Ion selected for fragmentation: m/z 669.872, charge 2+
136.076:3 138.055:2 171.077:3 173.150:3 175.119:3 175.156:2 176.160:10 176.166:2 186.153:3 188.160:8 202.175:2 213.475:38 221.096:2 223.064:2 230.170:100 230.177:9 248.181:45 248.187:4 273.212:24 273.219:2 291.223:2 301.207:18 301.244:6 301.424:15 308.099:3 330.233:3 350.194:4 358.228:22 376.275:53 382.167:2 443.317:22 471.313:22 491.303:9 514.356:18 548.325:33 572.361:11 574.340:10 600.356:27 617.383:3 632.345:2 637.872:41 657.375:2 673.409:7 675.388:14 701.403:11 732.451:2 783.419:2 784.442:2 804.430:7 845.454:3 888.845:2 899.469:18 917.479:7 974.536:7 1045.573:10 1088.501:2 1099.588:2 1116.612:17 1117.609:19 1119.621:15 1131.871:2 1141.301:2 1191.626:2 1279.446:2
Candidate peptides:
* (tmt)-AGLETM(ox)DK(tmt) | high
Modifications: a TMT 6/10/11-plex tag on the N-terminus, oxidation on M6 and a TMT 6/10/11-plex tag on K8
Theoretical neutral mass: 1337.7266 Da
Explained intensity: 57%
Protein match: Fatty-acid amide hydrolase 1 (Faah, O08914)
Protein positions: 50-57
Species: Mus musculus
Neutral mass: 1337.729 Da
Order taken from the database: none
Fragment matches:
376.275	y_1
491.303	y_2
301.207	b_1
358.228	b_2
471.313	b_3
600.356	b_4
701.403	b_5
574.340	y_3-64
675.388	y_4-64
804.430	y_5-64
974.536	y_7-64
784.442	b_6-64
899.469	b_7-64
273.212	a_1
330.233	a_2
443.317	a_3
572.361	a_4
673.409	a_5
637.872	parent-64(2+)
230.170	tag ion

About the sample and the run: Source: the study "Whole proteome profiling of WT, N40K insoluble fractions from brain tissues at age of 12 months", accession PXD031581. Sample from Mus musculus. Hippocampus extracted with RIPA; insoluble pellet in 8 M urea/2% SDS, in-gel digestion, TMT labeling, basic pH RP-HPLC into 80 fractions, 2.5 h C18 nanoLC gradient, Q Exactive HF data-dependent MS/MS. Sample conditions: run type: fraction series; material: hippocampus; time: 12 months of age; extract: RIPA-insoluble fraction (8 M urea, 2% SDS); tmt mix: wild type and N40K transgenic; fraction: 35. The peptides result from digestion with trypsin. Which instrument and fragmentation? Q Exactive HF and HCD.